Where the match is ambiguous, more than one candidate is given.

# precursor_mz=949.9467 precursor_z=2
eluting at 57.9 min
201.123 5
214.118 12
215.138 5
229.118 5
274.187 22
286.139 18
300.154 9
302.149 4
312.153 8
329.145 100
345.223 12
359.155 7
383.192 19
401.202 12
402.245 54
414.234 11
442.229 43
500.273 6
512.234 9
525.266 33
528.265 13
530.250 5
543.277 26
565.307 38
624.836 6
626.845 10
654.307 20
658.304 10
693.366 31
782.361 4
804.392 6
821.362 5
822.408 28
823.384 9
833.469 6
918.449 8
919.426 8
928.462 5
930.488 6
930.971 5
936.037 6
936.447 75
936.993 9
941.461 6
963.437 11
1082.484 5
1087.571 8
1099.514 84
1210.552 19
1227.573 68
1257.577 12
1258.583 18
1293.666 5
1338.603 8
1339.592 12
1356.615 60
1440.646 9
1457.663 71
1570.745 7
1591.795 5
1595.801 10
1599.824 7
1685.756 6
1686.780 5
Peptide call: [Carbamyl]-VADLTEQYNEQYGAVR
How sure: almost certain
Elemental formula: C81H123N23O30
Theoretical neutral mass: 1897.8806 Da
Precursor mass error: -0.9 ppm
Backbone bonds with an ion: 13 of 15
Protein match: RNA-binding protein 4 (RBM4, Q9BWF3)
Precursor neutral mass: 1897.879 Da
Peak labels: 274.187 (y2); 345.223 (y3); 402.245 (y4); 565.307 (y5); 693.366 (y6); 822.408 (y7); 936.447 (y8); 1099.514 (y9); 1227.573 (y10); 1356.615 (y11); 1457.663 (y12); 1570.745 (y13); 214.118 (b2); 329.145 (b3); 442.229 (b4); 543.277 (b5); 963.437 (b8); 804.392 (y7-H2O); 919.426 (y8-NH3); 1082.484 (y9-NH3); 1210.552 (y10-NH3); 1338.603 (y11-H2O); 1339.592 (y11-NH3); 1440.646 (y12-NH3); 525.266 (b5-H2O); 654.307 (b6-H2O); 782.361 (b7-H2O); 414.234 (a4); 201.123 (internal DL-CO); 215.138 (internal LT); 229.118 (internal DL); 300.154 (internal ADL); 359.155 (internal TEQ); 401.202 (internal ADLT)

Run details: The sample was taken from Homo sapiens. Sample details: strain: BT-474; material: cultured breast cancer cells; extract: full proteome, hydrophilic strong anion exchange fractionation; fraction: 19. Proteins were subjected to digestion with trypsin. How were the ions fragmented? By HCD.